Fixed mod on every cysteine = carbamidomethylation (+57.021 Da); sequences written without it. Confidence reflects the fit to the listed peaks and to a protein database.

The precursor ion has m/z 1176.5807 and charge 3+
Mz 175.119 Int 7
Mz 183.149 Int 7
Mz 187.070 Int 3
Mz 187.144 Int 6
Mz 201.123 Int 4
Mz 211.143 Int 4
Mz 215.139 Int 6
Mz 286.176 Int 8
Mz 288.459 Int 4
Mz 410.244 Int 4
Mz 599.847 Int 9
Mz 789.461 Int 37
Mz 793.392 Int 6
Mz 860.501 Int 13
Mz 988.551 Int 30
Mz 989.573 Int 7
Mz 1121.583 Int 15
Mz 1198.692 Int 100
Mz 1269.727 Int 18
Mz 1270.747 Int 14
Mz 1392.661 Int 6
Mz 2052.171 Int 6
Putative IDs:
* TLAVDEDYMFTVTQSVENGSAAPIGAAPYGILAR, probability 0.90
Mods: none | Molecular formula: C156H243N39O52S | Matched intensity: 84% | Bonds covered: 9 of 33 | Protein's organism: Ruegeria pomeroyi | Residues whose order the peaks leave open: T1-L2, V4-T11, V12-A21, P23-I24, G25-A26, P28-A33
What each peak is:
175.12  y1
183.15  internal PI-CO
187.14  a2
201.12  internal TV
211.14  internal PI
215.14  b2
286.18  b3
599.85  y12^2+
789.46  y7
860.50  y8
988.55  y10
1121.58  y23^2+
1198.69  y12
1269.73  y13

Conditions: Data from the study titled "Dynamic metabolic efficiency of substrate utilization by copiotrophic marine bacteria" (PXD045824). Organisms in this study: Alteromonas macleodii and Ruegeria pomeroyi DSS-3. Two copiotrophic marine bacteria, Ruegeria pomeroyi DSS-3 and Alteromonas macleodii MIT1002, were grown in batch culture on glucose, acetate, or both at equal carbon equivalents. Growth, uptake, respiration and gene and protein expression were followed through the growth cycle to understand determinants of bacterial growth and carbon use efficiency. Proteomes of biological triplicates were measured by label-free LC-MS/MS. The sample: strain: DSS-3; material: cells; medium: acetate. Proteins were digested with trypsin. Acquired on Orbitrap Fusion.